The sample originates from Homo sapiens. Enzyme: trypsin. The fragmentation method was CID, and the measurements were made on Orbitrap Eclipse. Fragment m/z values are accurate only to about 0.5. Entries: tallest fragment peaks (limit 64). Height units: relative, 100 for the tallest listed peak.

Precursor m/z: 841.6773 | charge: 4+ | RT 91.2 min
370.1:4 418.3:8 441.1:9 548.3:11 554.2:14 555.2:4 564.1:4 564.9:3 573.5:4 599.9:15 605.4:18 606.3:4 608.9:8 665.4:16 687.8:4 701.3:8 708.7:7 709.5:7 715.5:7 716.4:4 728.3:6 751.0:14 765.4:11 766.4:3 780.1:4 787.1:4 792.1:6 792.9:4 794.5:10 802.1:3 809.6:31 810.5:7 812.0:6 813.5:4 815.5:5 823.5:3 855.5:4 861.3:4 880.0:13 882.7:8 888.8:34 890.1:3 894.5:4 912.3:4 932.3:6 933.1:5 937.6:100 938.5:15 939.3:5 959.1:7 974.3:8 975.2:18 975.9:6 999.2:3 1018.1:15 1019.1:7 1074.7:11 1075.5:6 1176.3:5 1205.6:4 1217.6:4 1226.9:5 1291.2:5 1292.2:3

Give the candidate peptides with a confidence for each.
[TMTpro]-LPSNVDQSALSC[Carbamidomethyl]SLSADGMLTFC[Carbamidomethyl]GPK[TMTpro] (0.99)

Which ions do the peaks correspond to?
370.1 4 unassigned
418.3 8 b1
441.1 9 unassigned
548.3 11 y2
554.2 14 unassigned
555.2 4 unassigned
564.1 4 unassigned
564.9 3 unassigned
573.5 4 unassigned
599.9 15 unassigned
605.4 18 y3
606.3 4 y3 M+1
608.9 8 unassigned
665.4 16 b10²⁺
687.8 4 unassigned
701.3 8 unassigned
708.7 7 unassigned
709.5 7 unassigned
715.5 7 unassigned
716.4 4 unassigned
728.3 6 unassigned
751.0 14 y11²⁺
765.4 11 y4
766.4 3 y4 M+1
780.1 4 unassigned
787.1 4 unassigned
792.1 6 unassigned
792.9 4 unassigned
794.5 10 y12²⁺
802.1 3 unassigned
809.6 31 unassigned
810.5 7 unassigned
812.0 6 unassigned
813.5 4 unassigned
815.5 5 b5
823.5 3 unassigned
855.5 4 unassigned
861.3 4 unassigned
880.0 13 b14-H2O²⁺
882.7 8 unassigned
888.8 34 b14²⁺
890.1 3 unassigned
894.5 4 unassigned
912.3 4 unassigned
932.3 6 unassigned
933.1 5 unassigned
937.6 100 unassigned
938.5 15 unassigned
939.3 5 unassigned
959.1 7 unassigned
974.3 8 y15²⁺
975.2 18 unassigned
975.9 6 unassigned
999.2 3 unassigned
1018.1 15 y16²⁺
1019.1 7 unassigned
1074.7 11 y17²⁺
1075.5 6 unassigned
1176.3 5 b20²⁺
1205.6 4 unassigned
1217.6 4 unassigned
1226.9 5 unassigned
1291.2 5 unassigned
1292.2 3 unassigned

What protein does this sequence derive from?
Alpha-crystallin A chain (CRYAA, P02489), residues 120 to 145.

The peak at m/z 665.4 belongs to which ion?
For m/z 665.4, the assignment is b10²⁺: the first 10 residues (LPSNVDQSAL), charge 2+.

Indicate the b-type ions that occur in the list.
b1, b5, b10, b14 and b20.